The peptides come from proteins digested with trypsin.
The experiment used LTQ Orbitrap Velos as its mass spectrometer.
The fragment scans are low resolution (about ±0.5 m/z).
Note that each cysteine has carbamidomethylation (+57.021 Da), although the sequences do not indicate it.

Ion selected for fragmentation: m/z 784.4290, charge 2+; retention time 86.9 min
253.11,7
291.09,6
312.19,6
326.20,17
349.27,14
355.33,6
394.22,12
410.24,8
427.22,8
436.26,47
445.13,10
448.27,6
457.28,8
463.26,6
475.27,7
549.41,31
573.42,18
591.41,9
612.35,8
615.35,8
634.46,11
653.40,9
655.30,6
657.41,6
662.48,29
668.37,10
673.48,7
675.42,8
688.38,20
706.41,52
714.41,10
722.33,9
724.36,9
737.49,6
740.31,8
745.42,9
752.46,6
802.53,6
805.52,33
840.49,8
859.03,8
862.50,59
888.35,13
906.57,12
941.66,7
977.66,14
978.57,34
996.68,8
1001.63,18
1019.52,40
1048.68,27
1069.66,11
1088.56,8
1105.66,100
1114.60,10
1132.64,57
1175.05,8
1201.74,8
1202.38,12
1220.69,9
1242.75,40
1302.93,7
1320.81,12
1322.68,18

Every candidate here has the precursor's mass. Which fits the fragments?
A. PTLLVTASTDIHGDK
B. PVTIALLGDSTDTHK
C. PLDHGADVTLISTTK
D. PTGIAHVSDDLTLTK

Choice C, PLDHGADVTLISTTK.

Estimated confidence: near certain, 99%
Annotation: y11 (1105.66) | y8 (862.50) | b11 (1132.64) | b7 (706.41) | y4 (436.26) | b10 (1019.52) | y12 (1242.75) | b8 (805.52) | y5 (549.41) | y6 (662.48) | y10 (1048.68) | b7-H2O (688.38) | b6-H2O (573.42) | b10-H2O (1001.63) | b3 (326.20) | y9 (977.66) | y3 (349.27) | b13 (1320.81) | b9 (906.57) | b11-H2O (1114.60) | y7-H2O (745.42) | b6 (591.41) | y11-NH3 (1088.56) | b12-H2O (1201.74) | b4 (463.26)